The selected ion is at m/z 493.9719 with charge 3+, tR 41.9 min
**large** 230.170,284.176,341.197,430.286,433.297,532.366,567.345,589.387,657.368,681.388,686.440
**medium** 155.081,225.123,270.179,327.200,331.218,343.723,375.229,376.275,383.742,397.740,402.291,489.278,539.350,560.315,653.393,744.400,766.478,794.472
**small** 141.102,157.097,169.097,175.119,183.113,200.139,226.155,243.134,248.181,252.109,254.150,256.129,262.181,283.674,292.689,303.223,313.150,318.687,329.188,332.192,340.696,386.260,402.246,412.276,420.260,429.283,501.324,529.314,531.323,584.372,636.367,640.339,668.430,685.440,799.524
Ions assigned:
| m/z | ion |
|---|---|
| 376.275 | y1 +K[+229.1629] |
| 433.297 | y2 +G |
| 532.366 | y3 +V |
| 589.387 | y4 +G |
| 686.440 | y5 +P |
| 343.723 | y5²⁺ |
| 799.524 | y6 +L |
| 331.218 | b1 +[+229.1629]-T |
| 430.286 | b2 +V |
| 567.345 | b3 +H |
| 284.176 | b3²⁺ |
| 681.388 | b4 +N |
| 341.197 | b4²⁺ |
| 794.472 | b5 +L |
| 397.740 | b5²⁺ |
| 412.276 | b2-H2O |
| 332.192 | b4-H2O²⁺ |
| 303.223 | a1 |
| 402.291 | a2 |
| 539.350 | a3 |
| 653.393 | a4 |
| 766.478 | a5 |
| 155.081 | internal PG |
| 157.097 | internal GV |
| 252.109 | internal HN |
| 254.150 | internal PGV |
| 230.170 | tag ion |
Possible identities:
- [+229.1629]-TVHNLPGVGK[+229.1629] 0.99
Monoisotopic mass: 1478.8975 Da
Precursor error: -2.4 ppm
Share of listed intensity explained: 79%
Measured neutral mass: 1478.894 Da
Residues the ladder does not order: none

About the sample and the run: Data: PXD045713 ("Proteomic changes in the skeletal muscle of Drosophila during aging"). Taxon: Drosophila melanogaster. Sample conditions: run type: fraction series; strain: w1118; material: thorax (skeletal muscle), male; mixed conditions: age 1 week and 8 weeks; fraction: 1. The enzyme used for digestion was trypsin. The instrument was Orbitrap Fusion, and the fragmentation method was HCD.